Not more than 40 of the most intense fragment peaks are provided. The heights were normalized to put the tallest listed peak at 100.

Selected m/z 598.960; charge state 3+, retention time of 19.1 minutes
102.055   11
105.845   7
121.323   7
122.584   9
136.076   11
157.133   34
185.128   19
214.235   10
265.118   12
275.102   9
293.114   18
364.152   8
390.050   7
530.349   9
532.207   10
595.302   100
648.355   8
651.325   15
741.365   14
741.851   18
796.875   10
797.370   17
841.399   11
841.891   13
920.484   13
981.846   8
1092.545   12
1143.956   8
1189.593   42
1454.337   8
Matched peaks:
ion	m/z
imm E	102.06
imm Y	136.08
a_2	157.13
b_2	185.13
internal EY-CO	265.12
internal EY-H2O	275.10
internal EY	293.11
internal AEY	364.15
y_4	530.35
internal PGDFD	532.21
y_10++	595.30
y_12++	741.37
y_13-H2O++	796.88
y_13-NH3++	797.37
y_14++	841.40
y_7	920.48
y_9	1092.55
y_10	1189.59
Possible peptides:
1) IAEYEPGDFDQVQRK, probability 99%
Formula: C79H119N21O27
Monoisotopic mass: 1793.8584 Da
Bonds covered: 7 of 14
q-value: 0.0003
Protein match: Trimethylamine methyltransferase (CPZ25_013915, A0A4P9C9V4)
Protein positions: 450-464
Residues the ladder does not order: Y4-E5, G7-D8, F9-Q11, V12-K15

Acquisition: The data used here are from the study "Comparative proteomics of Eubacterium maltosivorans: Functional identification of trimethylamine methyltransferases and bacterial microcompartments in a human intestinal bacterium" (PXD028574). The sample derives from Eubacterium maltosivorans. Conditions of this sample: material: cells; medium: basal medium with 2.5 g/L peptone and 2.5 g/L yeast extract; treatment: carnitine; dose: 20 mM; time: late exponential phase. Digestion was done with trypsin. Fragmentation: HCD; instrument: Orbitrap Exploris 480.